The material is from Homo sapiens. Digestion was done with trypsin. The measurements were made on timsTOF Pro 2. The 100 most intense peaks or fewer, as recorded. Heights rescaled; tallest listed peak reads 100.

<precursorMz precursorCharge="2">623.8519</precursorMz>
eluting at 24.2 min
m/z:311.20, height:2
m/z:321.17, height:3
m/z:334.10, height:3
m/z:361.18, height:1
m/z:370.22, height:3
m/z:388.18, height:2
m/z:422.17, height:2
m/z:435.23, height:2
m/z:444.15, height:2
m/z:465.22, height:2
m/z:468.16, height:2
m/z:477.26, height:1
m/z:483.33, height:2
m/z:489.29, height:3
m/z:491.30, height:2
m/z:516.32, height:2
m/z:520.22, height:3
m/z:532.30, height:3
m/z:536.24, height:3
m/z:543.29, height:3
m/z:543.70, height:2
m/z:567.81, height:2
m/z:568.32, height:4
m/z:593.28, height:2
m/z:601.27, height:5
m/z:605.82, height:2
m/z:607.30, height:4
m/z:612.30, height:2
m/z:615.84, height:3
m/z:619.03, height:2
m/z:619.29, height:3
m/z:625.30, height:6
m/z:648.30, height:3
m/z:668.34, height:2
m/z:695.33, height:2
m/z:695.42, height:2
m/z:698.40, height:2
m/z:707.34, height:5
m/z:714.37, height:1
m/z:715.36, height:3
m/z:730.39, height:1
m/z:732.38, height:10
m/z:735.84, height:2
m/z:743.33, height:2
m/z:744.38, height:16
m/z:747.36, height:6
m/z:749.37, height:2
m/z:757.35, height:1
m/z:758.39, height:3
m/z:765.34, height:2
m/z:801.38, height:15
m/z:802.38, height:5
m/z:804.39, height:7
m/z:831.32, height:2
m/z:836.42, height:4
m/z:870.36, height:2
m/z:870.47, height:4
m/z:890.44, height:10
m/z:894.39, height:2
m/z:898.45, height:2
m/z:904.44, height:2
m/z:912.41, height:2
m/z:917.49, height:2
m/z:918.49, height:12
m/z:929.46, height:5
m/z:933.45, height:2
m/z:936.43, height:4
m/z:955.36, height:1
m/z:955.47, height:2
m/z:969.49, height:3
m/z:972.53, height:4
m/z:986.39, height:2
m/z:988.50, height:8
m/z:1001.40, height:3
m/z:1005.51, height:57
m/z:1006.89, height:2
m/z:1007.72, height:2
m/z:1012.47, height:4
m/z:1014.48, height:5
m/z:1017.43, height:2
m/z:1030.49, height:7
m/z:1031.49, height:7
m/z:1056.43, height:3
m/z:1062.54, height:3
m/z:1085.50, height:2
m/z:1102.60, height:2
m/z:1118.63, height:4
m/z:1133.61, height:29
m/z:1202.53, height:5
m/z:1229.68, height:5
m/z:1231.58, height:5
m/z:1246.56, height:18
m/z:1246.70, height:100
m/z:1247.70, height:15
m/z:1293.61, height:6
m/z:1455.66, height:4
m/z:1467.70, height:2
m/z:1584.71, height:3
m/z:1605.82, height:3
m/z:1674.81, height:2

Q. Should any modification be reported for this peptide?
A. Modifications to report: none.

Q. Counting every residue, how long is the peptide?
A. It has 11 residues.

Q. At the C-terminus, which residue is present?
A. Lysine, K.

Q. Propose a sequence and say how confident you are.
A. LKSSVNELTQK, high

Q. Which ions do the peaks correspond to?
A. b3-H2O = 311.20, y4 = 489.29, y6-H2O = 714.37, y6-NH3 = 715.36, y6 = 732.38, b7 = 758.39, y8 = 918.49, b9 = 972.53, y9-NH3 = 988.50, y9 = 1005.51, y10 = 1133.61, prec = 1246.70, prec+i = 1247.70

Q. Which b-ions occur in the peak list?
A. b7 and b9.